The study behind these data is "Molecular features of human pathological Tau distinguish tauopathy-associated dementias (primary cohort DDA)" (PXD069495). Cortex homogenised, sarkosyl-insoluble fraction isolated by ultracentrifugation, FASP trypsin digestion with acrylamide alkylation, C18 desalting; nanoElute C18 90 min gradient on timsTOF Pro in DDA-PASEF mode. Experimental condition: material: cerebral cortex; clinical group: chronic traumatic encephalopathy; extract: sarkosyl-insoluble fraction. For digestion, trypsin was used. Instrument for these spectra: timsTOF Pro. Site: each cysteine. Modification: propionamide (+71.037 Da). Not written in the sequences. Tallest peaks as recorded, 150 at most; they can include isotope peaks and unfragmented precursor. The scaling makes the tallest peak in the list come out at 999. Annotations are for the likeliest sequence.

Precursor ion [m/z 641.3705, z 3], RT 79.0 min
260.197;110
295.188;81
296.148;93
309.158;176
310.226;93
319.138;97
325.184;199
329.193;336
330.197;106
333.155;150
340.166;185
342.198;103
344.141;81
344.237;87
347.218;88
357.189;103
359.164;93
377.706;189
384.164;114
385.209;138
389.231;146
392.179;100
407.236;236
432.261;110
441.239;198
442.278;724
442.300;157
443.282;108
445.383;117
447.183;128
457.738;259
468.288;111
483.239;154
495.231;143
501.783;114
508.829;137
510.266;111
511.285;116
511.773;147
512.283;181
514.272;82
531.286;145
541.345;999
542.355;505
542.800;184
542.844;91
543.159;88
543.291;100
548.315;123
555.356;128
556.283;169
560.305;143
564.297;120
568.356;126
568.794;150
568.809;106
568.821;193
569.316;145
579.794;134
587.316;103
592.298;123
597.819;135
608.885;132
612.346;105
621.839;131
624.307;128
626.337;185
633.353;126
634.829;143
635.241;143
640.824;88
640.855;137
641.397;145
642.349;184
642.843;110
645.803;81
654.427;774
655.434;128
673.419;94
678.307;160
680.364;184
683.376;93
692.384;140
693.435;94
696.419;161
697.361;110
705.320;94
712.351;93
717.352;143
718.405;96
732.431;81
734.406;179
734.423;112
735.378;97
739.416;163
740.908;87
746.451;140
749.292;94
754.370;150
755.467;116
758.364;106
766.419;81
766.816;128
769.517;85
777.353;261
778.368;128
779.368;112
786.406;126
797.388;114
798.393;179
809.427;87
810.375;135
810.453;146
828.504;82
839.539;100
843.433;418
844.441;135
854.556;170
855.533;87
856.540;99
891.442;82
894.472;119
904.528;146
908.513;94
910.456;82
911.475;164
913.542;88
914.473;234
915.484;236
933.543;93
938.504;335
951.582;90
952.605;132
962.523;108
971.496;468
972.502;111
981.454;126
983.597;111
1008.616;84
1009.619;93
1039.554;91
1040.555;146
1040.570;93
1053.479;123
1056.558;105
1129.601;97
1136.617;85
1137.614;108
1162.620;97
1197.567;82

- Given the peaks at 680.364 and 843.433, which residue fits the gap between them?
  The residue mass of tyrosine (Y) is 163.063, which matches the gap of 163.069.

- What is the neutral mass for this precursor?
  (m/z − 1.00728) × 3 = 1921.090 Da.

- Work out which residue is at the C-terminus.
  R, that is, arginine.

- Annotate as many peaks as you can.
  329.19 -> y3, 442.28 -> y4, 541.35 -> y5, 654.43 -> y6, 854.56 -> y8, 951.58 -> y9, 1008.62 -> y10, 680.36 -> b7, 843.43 -> b8, 914.47 -> b9, 457.74 -> b9(2+), 971.50 -> b10, 634.83 -> b13(2+), 740.91 -> b15(2+), 330.20 -> y3 M+1, 443.28 -> y4 M+1, 655.43 -> y6 M+1, 844.44 -> b8 M+1, 915.48 -> b9 M+1, 972.50 -> b10 M+1, 1009.62 -> y10 M+1

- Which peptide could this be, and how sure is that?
  GASLLHTYAGPSLLVLGPR
Probability: 99%

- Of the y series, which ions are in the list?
  y3, y4, y5, y6, y8, y9 and y10.

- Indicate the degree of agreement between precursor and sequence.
  The calculated m/z equals 641.3668; accordingly, the error equals +5.8 ppm.

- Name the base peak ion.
  Ion: y5. m/z: 541.345. Corresponds to the last 5 residues (VLGPR), charge 1+.

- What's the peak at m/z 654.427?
  The ion at m/z 654.427 is y6, corresponding to the last 6 residues (LVLGPR), charge 1+.